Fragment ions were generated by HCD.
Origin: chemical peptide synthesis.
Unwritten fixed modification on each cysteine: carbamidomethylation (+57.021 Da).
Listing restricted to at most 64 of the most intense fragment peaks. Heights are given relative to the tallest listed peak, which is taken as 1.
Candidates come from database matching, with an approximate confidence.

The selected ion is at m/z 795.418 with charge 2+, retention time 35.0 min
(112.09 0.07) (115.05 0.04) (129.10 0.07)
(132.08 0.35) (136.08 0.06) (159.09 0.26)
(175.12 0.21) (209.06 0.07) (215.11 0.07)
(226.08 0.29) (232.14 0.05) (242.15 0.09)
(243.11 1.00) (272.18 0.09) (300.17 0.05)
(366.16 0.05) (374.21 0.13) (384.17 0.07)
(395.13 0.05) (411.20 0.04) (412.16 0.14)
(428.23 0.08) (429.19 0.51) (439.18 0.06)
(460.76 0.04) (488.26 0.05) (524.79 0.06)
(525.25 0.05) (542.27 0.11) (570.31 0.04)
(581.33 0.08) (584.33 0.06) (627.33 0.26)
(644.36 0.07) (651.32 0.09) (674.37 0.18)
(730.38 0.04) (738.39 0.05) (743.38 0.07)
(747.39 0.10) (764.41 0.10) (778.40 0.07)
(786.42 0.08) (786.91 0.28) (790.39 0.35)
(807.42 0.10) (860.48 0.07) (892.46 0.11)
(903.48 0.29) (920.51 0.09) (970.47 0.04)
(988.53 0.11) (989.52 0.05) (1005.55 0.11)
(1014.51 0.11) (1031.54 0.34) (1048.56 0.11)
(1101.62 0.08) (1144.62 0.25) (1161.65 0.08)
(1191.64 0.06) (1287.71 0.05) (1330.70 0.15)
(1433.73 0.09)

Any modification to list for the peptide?
No modification to report.

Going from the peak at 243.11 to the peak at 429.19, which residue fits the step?
The peaks are 186.08 apart, matching tryptophan (W) with residue mass 186.08.

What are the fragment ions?
b2 at 243.11 | b3 at 429.19 | y8-17 at 790.39 | y10-17 at 1031.54 | b2-17 at 226.08 | y9-17 at 903.48 | precursor-17^2 at 786.91 | immonium W at 159.09 | y7-17 at 627.33 | y11-17 at 1144.62 | y1 at 175.12 | y12^2 at 674.37 | y12-17 at 1330.70 | b3-17 at 412.16 | y4 at 374.21 | b4 at 542.27 | y10 at 1048.56 | y8 at 807.42 | y9 at 920.51 | LQ internal at 242.15 | WL-28 internal at 272.18 | QWL internal at 428.23 | precursor-18^2 at 786.42 | y11 at 1161.65 | y11^2 at 581.33 | a2 at 215.11 | immonium R-17 at 112.09 | y7 at 644.36 | immonium Y at 136.08 | y10^2 at 524.79 | WL internal at 300.17 | y2 at 232.14 | b4-17 at 525.25 | y13^2 at 738.39 | GG internal at 115.05 | y6-17 at 570.31 | y9^2 at 460.76

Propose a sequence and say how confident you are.
NQWLQLYGGRAAGR
Reliability: firm, 99%

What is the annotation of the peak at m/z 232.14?
The ion y2 gives the peak at m/z 232.14; it corresponds to the last 2 residues (GR), charge 1+.

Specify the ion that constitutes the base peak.
The ion b2 accounts for m/z 243.11: the first 2 residues (NQ), charge 1+.